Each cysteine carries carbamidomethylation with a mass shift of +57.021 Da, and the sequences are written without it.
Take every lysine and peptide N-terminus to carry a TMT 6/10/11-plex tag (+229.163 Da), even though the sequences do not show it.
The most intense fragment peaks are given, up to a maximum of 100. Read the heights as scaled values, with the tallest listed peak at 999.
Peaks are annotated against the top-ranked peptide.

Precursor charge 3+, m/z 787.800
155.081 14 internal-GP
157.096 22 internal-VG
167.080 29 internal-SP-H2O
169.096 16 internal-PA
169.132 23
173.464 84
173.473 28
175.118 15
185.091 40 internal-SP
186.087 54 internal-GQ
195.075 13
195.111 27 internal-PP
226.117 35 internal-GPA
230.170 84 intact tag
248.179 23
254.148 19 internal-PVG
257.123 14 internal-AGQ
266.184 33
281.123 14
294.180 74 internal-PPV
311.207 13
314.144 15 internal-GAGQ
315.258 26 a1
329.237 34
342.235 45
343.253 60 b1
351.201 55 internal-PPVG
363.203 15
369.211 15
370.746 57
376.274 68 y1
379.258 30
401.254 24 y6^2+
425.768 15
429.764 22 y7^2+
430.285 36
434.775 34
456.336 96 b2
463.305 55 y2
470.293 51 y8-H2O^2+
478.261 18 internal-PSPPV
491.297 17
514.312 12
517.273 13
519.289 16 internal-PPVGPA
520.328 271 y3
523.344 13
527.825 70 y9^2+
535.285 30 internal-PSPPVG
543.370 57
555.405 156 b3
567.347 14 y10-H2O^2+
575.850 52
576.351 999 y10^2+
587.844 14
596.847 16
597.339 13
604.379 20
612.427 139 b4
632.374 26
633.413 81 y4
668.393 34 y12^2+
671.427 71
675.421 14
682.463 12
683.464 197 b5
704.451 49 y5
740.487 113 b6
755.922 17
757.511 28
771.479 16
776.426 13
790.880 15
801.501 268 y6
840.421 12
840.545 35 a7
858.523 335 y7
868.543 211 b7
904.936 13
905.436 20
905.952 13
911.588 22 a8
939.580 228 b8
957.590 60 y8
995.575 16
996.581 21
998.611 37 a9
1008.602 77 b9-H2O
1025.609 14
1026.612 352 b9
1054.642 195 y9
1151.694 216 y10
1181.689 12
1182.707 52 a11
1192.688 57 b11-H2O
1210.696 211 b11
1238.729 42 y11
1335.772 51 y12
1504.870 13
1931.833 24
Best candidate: IIVGAGQASPSPPVGPALGSK (very strong, 99%)
Modified residues: only the fixed ones | Formula: C101[13C]8H183N25[15N]2O30 | Explained intensity: 83% | Cleavages seen: 20 of 20 | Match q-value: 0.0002 | From protein: Large ribosomal subunit protein uL11m (CTHT_0031410, G0S4L3) | Taxon: Chaetomium thermophilum | Neutral mass: 2360.378 Da

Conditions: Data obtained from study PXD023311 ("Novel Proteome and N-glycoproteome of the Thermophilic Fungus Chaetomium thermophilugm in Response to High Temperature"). Species sampled: Thermochaetoides thermophila. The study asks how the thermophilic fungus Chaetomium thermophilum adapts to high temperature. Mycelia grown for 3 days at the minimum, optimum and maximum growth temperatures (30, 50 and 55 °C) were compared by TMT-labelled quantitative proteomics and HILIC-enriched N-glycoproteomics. Experimental condition: strain: CGMCC 3.17990; material: mycelium; medium: CCM medium; time: 3 days growth; temperature: 30, 50 and 55 °C mixed in one TMT set; fraction: 9. Proteolytic enzyme: trypsin. Acquisition details: instrument Q Exactive Plus, fragmentation HCD.